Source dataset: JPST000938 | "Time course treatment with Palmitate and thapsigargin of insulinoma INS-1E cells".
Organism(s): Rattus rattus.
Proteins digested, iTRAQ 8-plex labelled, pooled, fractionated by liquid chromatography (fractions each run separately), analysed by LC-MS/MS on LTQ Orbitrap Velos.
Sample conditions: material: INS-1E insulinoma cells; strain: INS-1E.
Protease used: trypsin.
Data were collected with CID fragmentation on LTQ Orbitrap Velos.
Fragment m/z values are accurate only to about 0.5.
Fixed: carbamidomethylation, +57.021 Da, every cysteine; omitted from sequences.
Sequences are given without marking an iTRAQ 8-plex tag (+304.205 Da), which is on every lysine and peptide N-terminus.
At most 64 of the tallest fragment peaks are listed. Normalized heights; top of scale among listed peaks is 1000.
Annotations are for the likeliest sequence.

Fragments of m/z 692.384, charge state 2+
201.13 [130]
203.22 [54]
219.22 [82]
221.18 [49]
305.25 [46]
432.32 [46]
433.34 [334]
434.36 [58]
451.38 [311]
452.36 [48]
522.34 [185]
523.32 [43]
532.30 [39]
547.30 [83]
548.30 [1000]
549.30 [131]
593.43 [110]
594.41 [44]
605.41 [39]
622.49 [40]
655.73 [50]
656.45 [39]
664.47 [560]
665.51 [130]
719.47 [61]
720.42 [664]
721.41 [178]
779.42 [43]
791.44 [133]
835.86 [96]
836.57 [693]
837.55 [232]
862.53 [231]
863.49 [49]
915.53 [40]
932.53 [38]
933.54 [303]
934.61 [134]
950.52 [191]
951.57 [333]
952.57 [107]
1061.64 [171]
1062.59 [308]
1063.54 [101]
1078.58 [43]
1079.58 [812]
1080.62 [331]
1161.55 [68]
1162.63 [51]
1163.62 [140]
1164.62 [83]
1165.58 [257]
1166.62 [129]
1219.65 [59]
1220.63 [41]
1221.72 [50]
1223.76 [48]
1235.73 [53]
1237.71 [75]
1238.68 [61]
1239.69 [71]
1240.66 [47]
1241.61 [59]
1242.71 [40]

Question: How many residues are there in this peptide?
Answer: It contains 8 residues.

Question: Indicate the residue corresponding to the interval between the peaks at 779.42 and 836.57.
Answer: Between the peaks lies a gap of 57.15, matching glycine (G), for which the residue mass is 57.02.

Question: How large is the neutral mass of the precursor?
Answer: Multiplying (m/z − 1.00728) by 2 gives a neutral mass of 1382.753 Da.

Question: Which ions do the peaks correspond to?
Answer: 433.34 (b_1), 451.38 (y_1), 452.36 (y_1 isotope), 522.34 (y_2), 523.32 (y_2 isotope), 548.30 (b_2), 549.30 (b_2 isotope), 593.43 (y_3), 594.41 (y_3 isotope), 605.41 (b_3), 664.47 (y_4), 665.51 (y_4 isotope), 720.42 (b_4), 721.41 (b_4 isotope), 779.42 (y_5), 791.44 (b_5), 836.57 (y_6), 837.55 (y_6 isotope), 862.53 (b_6), 863.49 (b_6 isotope), 915.53 (b_7-H2O), 933.54 (b_7), 934.61 (b_7 isotope), 951.57 (y_7), 952.57 (y_7 isotope)

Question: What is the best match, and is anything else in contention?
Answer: QDGDAAAK
Probability correct: 99%

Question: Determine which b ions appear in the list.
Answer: b1, b2, b3, b4, b5, b6 and b7.

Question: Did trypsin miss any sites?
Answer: No site was missed.